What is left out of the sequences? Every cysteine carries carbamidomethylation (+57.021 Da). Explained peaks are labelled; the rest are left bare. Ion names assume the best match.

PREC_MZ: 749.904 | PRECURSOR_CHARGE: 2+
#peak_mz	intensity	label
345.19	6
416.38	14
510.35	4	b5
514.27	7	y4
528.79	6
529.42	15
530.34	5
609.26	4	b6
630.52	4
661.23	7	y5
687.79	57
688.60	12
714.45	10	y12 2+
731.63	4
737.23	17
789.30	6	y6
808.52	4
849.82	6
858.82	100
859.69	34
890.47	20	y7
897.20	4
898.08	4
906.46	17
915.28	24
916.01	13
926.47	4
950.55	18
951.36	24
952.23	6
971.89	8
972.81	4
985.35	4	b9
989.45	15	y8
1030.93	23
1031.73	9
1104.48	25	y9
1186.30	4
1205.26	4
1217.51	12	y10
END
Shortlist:
#1 APLLDVTQFGYFK (confidence 99%)
Mods: none
Elemental formula: C73H107N15O19
Explained intensity: 20%
Backbone bonds with an ion: 8 of 12
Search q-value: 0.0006

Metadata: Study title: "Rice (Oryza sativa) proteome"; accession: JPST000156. This one is from Oryza sativa. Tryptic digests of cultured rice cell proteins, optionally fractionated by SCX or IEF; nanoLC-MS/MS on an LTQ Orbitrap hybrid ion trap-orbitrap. Sample conditions: material: undifferentiated cultured cells; extract: tryptic digest; fraction: IEF fraction 4. The digest was prepared with trypsin. Data were collected on LTQ Orbitrap. Fragments were measured at unit resolution, so match them within 0.5 m/z.